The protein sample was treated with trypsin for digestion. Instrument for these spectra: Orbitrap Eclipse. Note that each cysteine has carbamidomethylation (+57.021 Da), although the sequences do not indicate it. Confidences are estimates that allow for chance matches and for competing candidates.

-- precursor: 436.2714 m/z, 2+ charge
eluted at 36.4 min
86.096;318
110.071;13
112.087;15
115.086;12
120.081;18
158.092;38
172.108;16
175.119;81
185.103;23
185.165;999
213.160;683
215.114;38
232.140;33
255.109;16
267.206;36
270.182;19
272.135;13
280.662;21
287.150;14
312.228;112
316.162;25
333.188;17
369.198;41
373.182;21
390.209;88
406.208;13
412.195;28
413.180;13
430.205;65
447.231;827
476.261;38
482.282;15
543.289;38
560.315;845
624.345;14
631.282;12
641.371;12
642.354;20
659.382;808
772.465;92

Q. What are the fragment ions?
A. 175.119 (y1 +R); 232.140 (y2 +G); 333.188 (y3 +T); 390.209 (y4 +G); 447.231 (y5 +G); 560.315 (y6 +L); 280.662 (y6++); 659.382 (y7 +V); 772.465 (y8 +L); 213.160 (b2 +VL); 312.228 (b3 +V); 158.092 (y1-NH3); 215.114 (y2-NH3); 316.162 (y3-NH3); 373.182 (y4-NH3); 430.205 (y5-NH3); 543.289 (y6-NH3); 641.371 (y7-H2O); 642.354 (y7-NH3); 185.165 (a2); 270.182 (int. VLG); 86.096 (imm L/I); 112.087 (imm R-NH3)

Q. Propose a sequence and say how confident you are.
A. VLVLGGTGR 99%

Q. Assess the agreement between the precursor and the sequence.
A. The error is -0.5 ppm, given a calculated m/z of 436.2716.